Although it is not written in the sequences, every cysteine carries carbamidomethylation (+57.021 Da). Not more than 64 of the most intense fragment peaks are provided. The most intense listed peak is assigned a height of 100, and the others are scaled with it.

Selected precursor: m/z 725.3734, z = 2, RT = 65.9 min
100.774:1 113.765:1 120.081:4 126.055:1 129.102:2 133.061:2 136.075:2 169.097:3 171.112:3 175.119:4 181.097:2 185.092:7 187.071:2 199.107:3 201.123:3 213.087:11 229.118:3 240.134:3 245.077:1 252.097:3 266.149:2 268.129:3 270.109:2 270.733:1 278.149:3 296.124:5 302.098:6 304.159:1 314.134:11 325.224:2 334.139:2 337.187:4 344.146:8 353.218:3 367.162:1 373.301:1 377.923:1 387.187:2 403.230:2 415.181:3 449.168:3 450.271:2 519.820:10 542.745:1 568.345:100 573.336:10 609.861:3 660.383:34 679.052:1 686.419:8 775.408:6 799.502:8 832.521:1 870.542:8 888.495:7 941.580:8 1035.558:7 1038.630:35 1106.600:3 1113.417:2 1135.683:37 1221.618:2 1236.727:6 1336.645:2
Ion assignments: 120.081: F immonium; 175.119: y1; 201.123: a2; 229.118: b2; 344.146: b3; 387.187: a4; 415.181: b4; 660.383: y5; 775.408: y6; 888.495: y7; 1035.558: y8; 1106.600: y9; 1221.618: y10; 1336.645: y11
Match: IDDAFLDPLQFR, firm
Formula: C67H100N16O20; Theoretical neutral mass: 1448.7300 Da; Error: +1.6 ppm; Explained intensity: 20%; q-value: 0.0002; From protein: Uncharacterized protein Rv2411c (Rv2411c, P9WLA9); Residues: 302-313; Protein's organism: Mycobacterium tuberculosis

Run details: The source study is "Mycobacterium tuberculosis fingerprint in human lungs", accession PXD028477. Species in the dataset: Homo sapiens and Mycobacterium tuberculosis H37Rv. Experimental condition: material: exhaled breath condensate; extract: total protein, trypsin digest. The proteins had been digested by trypsin. For these measurements the instrument was Q Exactive HF-X.